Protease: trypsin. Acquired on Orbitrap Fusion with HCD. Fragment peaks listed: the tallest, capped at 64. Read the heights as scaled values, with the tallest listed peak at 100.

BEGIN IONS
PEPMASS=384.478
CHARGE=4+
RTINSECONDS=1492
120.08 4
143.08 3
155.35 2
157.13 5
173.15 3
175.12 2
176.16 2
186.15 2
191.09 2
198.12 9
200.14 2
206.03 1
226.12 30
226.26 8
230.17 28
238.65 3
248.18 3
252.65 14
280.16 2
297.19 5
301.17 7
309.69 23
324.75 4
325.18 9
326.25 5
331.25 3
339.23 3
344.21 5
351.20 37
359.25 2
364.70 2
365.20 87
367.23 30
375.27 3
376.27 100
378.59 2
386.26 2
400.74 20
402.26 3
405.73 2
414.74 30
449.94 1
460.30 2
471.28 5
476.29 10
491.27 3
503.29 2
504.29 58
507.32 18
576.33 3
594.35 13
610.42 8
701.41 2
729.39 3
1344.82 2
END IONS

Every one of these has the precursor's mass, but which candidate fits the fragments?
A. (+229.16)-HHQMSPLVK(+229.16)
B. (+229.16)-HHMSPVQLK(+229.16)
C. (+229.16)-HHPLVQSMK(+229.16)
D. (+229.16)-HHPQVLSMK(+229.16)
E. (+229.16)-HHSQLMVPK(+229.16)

D, sequence (+229.16)-HHPQVLSMK(+229.16).

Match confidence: very strong
What each peak is:
m/z 198.12: internal PQ-CO
m/z 226.12: internal PQ
m/z 230.17: cleaved tag
m/z 252.65: b2(2+)
m/z 301.17: b3(2+)
m/z 325.18: internal PQV
m/z 339.23: a1
m/z 359.25: y1-NH3
m/z 365.20: b4(2+)
m/z 367.23: b1
m/z 376.27: y1
m/z 405.73: b5-H2O(2+)
m/z 414.74: b5(2+)
m/z 471.28: b6(2+)
m/z 476.29: a2
m/z 504.29: b2
m/z 507.32: y2
m/z 576.33: y3-H2O
m/z 594.35: y3
m/z 729.39: b4